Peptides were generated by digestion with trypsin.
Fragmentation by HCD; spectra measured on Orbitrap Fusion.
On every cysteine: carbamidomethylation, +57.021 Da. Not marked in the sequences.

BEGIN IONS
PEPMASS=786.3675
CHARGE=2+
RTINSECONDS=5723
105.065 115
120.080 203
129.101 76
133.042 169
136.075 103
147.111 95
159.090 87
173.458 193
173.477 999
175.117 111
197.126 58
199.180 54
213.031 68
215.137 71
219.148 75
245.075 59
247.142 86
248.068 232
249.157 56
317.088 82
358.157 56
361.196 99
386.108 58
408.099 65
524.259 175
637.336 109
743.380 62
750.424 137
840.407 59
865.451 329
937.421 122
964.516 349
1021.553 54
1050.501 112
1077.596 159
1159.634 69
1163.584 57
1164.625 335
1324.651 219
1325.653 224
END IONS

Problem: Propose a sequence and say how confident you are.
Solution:
- SCCSLVDLLYWR - very strong

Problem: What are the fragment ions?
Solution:
133.04	C(cam) immonium
136.08	Y immonium
159.09	W immonium
175.12	y1
248.07	b2
361.20	y2
408.10	b3
524.26	y3
637.34	y4
750.42	y5
865.45	y6
964.52	y7
1077.60	y8
1164.63	y9
1324.65	y10
1325.65	y10 isotope

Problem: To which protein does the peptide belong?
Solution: Reticulon (ROHU_022503, A0A498N4P6), residues 133 to 144.

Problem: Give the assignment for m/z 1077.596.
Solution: The ion observed at m/z 1077.596 is y8. It represents the last 8 residues (LVDLLYWR), charge 1+.